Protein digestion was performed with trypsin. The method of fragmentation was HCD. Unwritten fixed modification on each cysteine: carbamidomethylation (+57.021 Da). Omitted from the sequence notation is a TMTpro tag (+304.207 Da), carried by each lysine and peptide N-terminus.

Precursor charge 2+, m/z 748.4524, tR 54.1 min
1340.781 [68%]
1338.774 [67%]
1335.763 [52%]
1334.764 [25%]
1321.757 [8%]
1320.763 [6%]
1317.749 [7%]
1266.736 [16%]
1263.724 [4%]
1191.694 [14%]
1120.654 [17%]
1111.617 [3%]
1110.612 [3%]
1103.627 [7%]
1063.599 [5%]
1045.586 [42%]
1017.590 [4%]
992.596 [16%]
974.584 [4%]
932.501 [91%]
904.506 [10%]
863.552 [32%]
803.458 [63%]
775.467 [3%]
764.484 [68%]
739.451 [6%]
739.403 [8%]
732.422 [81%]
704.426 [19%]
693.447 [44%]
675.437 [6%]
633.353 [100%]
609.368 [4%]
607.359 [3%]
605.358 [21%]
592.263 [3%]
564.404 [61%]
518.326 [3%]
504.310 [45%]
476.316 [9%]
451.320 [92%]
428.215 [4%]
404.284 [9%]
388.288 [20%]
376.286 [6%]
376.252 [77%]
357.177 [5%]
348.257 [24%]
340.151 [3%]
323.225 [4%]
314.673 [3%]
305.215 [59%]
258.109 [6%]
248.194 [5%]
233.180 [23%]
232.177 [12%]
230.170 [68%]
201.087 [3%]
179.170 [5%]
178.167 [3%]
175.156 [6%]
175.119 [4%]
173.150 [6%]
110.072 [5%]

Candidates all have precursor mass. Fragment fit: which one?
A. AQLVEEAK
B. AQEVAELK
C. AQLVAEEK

It's B: AQEVAELK. Count the b and y ions that match: 6 for A, 14 for B and 6 for C.

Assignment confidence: 99%
Fragment assignments:
451.320 → y1
564.404 → y2
693.447 → y3
764.484 → y4
863.552 → y5
992.596 → y6
1120.654 → y7
376.252 → b1
504.310 → b2
633.353 → b3
732.422 → b4
803.458 → b5
932.501 → b6
1045.586 → b7
675.437 → y3-H2O
974.584 → y6-H2O
1103.627 → y7-NH3
348.257 → a1
476.316 → a2
605.358 → a3
704.426 → a4
775.467 → a5
904.506 → a6
1017.590 → a7
739.451 → precursor-H2O^2
201.087 → internal-AE
258.109 → internal-QE
357.177 → internal-QEV
428.215 → internal-QEVA
305.215 → intact tag